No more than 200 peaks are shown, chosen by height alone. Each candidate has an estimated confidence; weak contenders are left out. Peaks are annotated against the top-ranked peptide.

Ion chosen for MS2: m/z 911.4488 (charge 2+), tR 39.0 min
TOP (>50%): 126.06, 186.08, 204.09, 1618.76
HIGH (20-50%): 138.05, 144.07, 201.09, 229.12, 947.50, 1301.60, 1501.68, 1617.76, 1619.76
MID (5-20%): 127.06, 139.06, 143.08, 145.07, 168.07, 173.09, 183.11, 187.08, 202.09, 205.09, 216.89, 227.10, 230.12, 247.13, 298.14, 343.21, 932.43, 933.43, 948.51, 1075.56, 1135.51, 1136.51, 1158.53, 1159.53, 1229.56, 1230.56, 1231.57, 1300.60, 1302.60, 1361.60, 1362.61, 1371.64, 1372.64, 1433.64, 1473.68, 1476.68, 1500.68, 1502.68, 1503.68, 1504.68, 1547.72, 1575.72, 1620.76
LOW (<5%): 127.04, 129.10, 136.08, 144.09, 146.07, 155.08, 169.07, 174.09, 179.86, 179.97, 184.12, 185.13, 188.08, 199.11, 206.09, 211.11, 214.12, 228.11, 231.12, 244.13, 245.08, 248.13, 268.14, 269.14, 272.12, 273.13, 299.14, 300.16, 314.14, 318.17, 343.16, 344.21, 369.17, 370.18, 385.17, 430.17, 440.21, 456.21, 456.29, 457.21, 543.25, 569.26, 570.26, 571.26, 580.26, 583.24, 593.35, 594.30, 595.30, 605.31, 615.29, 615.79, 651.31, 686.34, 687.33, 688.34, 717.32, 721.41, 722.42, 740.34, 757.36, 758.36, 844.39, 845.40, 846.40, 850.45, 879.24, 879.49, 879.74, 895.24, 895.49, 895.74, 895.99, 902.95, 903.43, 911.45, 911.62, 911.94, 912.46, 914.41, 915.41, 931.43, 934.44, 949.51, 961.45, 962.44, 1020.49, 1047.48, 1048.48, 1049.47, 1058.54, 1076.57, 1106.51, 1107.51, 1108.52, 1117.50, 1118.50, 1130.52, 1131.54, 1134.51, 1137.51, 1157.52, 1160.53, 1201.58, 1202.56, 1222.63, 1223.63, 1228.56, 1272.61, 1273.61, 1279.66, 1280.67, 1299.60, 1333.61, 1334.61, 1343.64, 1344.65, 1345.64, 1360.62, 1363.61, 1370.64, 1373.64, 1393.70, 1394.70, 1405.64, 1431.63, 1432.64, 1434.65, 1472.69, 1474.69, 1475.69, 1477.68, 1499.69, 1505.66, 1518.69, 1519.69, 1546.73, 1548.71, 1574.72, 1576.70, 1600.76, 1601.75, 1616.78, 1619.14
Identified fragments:
* 185.13 = b_2
* 300.16 = b_3
* 343.21 = y_3
* 344.21 = y_3 M+1
* 456.29 = y_4
* 543.25 = b_5
* 583.24 = b_6-NH3
* 593.35 = y_5
* 721.41 = y_7
* 722.42 = y_7 M+1
* 850.45 = y_8
* 911.45 = p^2
* 911.94 = p^2 M+1
* 947.50 = y_9
* 948.51 = y_9 M+1
* 949.51 = y_9 M+2
* 1058.54 = y_10-NH3
* 1075.56 = y_10
* 1076.57 = y_10 M+1
* 1222.63 = y_11
* 1223.63 = y_11 M+1
* 1279.66 = y_12
* 1280.67 = y_12 M+1
* 1393.70 = y_13
* 1394.70 = y_13 M+1
Hits:
  IADENGFQPEGAHLPRA (prob. 90%)
Elemental formula: C79H120N24O26; Monoisotopic mass: 1820.8806 Da; Matched intensity: 7%; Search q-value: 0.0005; Neutral mass: 1820.883 Da; Order taken from the database: I1-A2, G11-A12, P15-A17

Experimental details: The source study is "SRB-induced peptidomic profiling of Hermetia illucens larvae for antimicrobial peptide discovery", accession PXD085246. Origin (species): Hermetia illucens. Sample conditions: material: whole larvae; time: fifth-instar larvae, 24 h after challenge; treatment: untreated control; extract: 8 M urea lysate, ultrafiltration filtrate (peptides). Peptides analyzed as is, no protease digest. Mass spectrometer Q Exactive HF-X, fragmentation HCD.